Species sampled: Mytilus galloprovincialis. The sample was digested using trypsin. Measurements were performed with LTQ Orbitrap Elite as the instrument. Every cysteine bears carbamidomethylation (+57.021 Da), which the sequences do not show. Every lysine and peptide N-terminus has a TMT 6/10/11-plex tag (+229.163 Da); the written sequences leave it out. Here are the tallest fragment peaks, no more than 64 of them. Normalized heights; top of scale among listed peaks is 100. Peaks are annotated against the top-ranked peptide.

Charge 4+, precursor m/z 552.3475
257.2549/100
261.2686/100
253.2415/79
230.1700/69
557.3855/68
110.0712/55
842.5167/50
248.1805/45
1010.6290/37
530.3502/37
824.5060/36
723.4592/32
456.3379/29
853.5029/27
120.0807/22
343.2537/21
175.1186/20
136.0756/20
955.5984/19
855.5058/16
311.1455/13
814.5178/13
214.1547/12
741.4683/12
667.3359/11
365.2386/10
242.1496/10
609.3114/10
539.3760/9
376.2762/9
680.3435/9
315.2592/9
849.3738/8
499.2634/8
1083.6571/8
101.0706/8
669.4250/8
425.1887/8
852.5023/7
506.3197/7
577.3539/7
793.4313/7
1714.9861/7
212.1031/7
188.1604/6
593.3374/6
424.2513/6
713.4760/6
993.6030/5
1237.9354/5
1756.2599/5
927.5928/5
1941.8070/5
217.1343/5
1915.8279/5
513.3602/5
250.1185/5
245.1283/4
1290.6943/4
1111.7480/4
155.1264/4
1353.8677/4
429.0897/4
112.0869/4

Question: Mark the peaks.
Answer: 101.07 Q immonium, 112.09 R-NH3 immonium, 212.10 int. PGG, 230.17 tag ion, 315.26 a1, 343.25 b1, 376.28 y1, 456.34 b2, 530.35 y3, 539.38 b3-H2O, 557.39 b3, 669.43 y4-NH3, 713.48 a5, 723.46 b5-H2O, 741.47 b5, 814.52 a6, 824.51 b6-H2O, 842.52 b6, 955.60 b7, 993.60 y8-NH3, 1010.63 y8, 1083.66 b8

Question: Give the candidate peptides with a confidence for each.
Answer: IITPSTLQIPGGLRPGK
Confidence in the match: 99%

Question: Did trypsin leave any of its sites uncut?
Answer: Zero missed sites.

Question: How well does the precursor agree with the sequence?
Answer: The computed m/z is 552.3476; the error is therefore -0.3 ppm.